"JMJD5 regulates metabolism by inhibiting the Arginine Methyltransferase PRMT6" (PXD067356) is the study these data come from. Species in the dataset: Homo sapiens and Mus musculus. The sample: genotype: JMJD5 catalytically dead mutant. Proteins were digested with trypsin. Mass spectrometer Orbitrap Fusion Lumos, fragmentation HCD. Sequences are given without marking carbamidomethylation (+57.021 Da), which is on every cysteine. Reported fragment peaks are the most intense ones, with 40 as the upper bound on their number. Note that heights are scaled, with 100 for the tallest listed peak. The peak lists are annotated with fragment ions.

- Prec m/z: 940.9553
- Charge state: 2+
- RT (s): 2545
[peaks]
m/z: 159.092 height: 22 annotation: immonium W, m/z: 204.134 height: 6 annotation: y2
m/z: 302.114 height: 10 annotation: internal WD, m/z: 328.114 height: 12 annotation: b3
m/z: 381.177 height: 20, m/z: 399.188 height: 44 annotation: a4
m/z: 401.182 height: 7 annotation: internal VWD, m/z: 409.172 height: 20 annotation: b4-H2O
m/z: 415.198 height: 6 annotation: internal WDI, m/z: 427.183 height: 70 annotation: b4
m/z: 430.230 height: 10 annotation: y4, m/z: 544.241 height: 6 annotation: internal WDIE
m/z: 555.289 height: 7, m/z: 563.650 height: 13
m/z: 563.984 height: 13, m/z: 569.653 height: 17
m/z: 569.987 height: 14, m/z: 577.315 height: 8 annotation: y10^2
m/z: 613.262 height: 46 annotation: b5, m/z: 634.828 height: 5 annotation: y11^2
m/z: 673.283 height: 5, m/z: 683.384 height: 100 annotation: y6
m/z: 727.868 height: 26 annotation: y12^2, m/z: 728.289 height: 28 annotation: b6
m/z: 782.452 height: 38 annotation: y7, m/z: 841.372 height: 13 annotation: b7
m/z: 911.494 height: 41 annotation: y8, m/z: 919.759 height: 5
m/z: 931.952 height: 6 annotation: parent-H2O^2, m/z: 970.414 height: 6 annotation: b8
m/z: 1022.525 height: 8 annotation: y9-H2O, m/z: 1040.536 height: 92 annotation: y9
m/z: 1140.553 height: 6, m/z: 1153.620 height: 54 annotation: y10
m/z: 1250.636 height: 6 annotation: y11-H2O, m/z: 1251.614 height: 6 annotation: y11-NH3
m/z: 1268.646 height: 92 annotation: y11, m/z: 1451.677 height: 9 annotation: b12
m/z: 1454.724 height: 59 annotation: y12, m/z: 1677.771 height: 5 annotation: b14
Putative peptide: [-17.0265]-QDTVWDIEEVPRPEGK
Confidence in the match: 0.99
Monoisotopic mass: 1879.8952 Da
Precursor error: +0.4 ppm
Explained intensity: 90%
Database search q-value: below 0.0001